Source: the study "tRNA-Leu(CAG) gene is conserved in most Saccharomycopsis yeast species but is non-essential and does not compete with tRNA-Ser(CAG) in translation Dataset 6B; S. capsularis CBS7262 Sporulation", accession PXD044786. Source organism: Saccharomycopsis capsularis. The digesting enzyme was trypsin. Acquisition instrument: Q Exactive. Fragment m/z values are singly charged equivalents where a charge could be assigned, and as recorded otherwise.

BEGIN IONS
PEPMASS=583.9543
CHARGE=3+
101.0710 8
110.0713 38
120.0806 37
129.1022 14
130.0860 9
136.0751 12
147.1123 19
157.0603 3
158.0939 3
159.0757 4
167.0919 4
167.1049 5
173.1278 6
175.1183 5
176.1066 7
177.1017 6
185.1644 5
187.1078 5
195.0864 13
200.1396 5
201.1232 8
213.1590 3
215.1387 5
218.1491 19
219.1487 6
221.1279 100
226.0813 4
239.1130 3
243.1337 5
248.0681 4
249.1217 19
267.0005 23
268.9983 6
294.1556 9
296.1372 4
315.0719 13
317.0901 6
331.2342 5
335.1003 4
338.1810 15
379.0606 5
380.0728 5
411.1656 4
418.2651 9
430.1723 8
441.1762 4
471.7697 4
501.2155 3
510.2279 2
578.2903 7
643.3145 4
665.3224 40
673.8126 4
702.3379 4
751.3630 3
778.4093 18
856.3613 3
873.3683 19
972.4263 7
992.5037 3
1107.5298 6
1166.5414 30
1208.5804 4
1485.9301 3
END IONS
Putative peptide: TFVGHTN(+0.98)DVLSC(+57.02)SIAK
ID confidence: firm, 99%
Modifications: deamidation on N7 and carbamidomethylation on C12
Elemental formula: C75H120N20O26S
Calculated mass: 1748.8403 Da
Precursor mass error: +0.4 ppm
Bond coverage: 12 of 15
Source protein: Small ribosomal subunit protein RACK1 (DASC09_035280, A0AAV5QN41)
Residues: 102-117
Neutral mass: 1748.841 Da
Order taken from the database: T1-F2, V3-H5
Fragment matches: [(110.07, "Imm-H"), (120.08, "Imm-F"), (129.10, "y1-H2O"), (130.09, "y1-NH3"), (147.11, "y1"), (167.09, "int(GH-CO)"), (185.16, "int(VL-CO)"), (195.09, "int(GH)"), (200.14, "y2-H2O"), (201.12, "y2-NH3"), (213.16, "int(VL)"), (218.15, "y2"), (221.13, "a2"), (239.11, "int(HT)"), (248.07, "int(SC(+57.02))"), (249.12, "b2"), (294.16, "int(VGH)"), (317.09, "int(SC(+57.02)S-H2O)"), (331.23, "y3"), (335.10, "int(SC(+57.02)S)"), (418.27, "y4"), (578.29, "y5"), (643.31, "b6"), (665.32, "y6"), (751.36, "y14 2+"), (778.41, "y7"), (873.37, "b8"), (972.43, "b9"), (992.50, "y9"), (1107.53, "y10"), (1208.58, "y11")]